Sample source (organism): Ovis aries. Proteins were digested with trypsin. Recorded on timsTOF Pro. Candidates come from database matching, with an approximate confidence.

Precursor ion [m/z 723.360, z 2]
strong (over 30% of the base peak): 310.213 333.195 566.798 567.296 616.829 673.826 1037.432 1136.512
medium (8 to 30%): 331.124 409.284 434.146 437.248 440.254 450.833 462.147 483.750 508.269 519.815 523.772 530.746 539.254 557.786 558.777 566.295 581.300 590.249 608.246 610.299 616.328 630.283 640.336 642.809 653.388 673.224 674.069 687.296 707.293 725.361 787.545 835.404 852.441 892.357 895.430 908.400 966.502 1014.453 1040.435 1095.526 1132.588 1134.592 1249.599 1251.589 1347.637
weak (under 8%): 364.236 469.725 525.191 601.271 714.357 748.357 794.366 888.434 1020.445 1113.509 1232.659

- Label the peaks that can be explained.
  310.213  b3
333.195  y2
409.284  b4
462.147  internal-C[Carbamidomethyl]DW
590.249  y4-H2O
608.246  y4
640.336  internal-PIVENS
673.826  y11++
714.357  precursor-H2O++
794.366  y6
908.400  y7
1037.432  y8
1095.526  b10-H2O
1113.509  b10
1136.512  y9
1249.599  y10

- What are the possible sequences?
  VPIVENSVC[Carbamidomethyl]DWK
Est. probability: 0.99

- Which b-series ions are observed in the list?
  b3, b4 and b10.

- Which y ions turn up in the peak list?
  y2, y4, y6, y7, y8, y9, y10 and y11.

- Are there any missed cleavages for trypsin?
  Zero missed sites.